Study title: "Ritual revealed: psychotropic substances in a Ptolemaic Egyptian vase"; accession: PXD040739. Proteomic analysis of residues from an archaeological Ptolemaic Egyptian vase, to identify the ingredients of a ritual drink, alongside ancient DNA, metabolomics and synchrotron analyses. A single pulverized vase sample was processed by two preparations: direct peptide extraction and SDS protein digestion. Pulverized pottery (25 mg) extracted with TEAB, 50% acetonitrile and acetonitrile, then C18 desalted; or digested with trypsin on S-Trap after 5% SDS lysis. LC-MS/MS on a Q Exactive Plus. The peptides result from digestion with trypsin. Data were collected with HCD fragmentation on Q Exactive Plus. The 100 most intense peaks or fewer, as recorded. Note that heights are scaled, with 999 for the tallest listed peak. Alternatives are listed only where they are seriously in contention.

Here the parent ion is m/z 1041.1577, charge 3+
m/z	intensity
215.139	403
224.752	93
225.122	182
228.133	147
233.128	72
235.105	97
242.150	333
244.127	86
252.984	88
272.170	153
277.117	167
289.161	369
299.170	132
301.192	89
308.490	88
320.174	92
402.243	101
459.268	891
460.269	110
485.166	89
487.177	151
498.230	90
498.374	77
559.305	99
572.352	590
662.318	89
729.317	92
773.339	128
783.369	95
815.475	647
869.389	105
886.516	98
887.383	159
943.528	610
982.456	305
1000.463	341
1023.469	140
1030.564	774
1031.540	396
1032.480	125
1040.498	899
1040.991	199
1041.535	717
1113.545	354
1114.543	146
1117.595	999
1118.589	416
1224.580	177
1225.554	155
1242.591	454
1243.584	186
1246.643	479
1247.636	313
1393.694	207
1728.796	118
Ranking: {"EIETYHNLLEGGQEDFESSGAGK(+58.01)IGLGGR": "moderate, 75%"}
Precursor neutral mass: 3120.451 Da
Matched peaks:
* 289.16 = y3
* 402.24 = y4
* 459.27 = y5
* 572.35 = y6
* 815.48 = y8
* 886.52 = y9
* 943.53 = y10
* 1030.56 = y11
* 1117.60 = y12
* 559.31 = y12²⁺
* 1246.64 = y13
* 1393.69 = y14
* 773.34 = b6
* 887.38 = b7
* 1000.46 = b8
* 1113.55 = b9
* 1242.59 = b10
* 1728.80 = b15
* 225.12 = b2-H2O
* 869.39 = b7-H2O
* 982.46 = b8-H2O
* 1224.58 = b10-H2O
* 1225.55 = b10-NH3
* 215.14 = a2
* 228.13 = int. NL
* 244.13 = int. GK(+58.01)
* 277.12 = int. FE
* 460.27 = y5 13C
* 1114.54 = b9 13C
* 1118.59 = y12 13C
* 1243.58 = b10 13C
* 1247.64 = y13 13C